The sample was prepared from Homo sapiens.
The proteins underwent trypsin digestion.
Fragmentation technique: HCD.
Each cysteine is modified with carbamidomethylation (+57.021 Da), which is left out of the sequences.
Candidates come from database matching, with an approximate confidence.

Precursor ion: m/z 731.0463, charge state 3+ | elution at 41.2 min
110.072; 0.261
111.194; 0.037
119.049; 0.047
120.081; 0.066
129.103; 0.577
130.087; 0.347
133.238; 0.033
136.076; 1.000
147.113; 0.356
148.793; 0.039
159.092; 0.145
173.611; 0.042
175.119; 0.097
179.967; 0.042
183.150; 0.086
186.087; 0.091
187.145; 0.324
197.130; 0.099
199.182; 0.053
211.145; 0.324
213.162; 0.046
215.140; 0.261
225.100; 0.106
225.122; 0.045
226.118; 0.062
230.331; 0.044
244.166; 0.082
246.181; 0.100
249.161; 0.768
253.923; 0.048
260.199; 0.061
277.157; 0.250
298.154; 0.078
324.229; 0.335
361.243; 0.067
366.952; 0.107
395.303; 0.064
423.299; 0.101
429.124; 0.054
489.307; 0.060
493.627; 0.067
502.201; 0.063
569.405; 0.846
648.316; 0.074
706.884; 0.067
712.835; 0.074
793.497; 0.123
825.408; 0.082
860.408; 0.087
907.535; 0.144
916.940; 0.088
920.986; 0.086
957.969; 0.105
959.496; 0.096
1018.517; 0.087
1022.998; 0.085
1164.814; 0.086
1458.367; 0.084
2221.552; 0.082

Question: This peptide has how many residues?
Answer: It contains 18 residues.

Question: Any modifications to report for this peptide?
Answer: Yes, the following: deamidation on N7.

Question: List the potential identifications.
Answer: LYGQWKN[+0.9840]ETYNSHPLLVK
Confidence in the match: highly likely
Other contenders: n/a

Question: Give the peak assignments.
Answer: 147.113 y1, 246.181 y2, 569.405 y5, 793.497 y7, 907.535 y8, 277.157 b2, 648.316 b5, 860.408 b14 2+, 916.940 b15 2+, 1022.998 b17 2+, 129.103 y1-H2O, 130.087 y1-NH3, 249.161 a2, 183.150 int. PL-CO, 186.087 int. GQ, 211.145 int. PL, 213.162 int. LV, 225.100 int. SH, 324.229 int. PLL, 423.299 int. PLLV, 110.072 immonium H, 136.076 immonium Y, 159.092 immonium W

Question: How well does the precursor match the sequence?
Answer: Referenced to the computed m/z of 731.0443, the error is +2.8 ppm.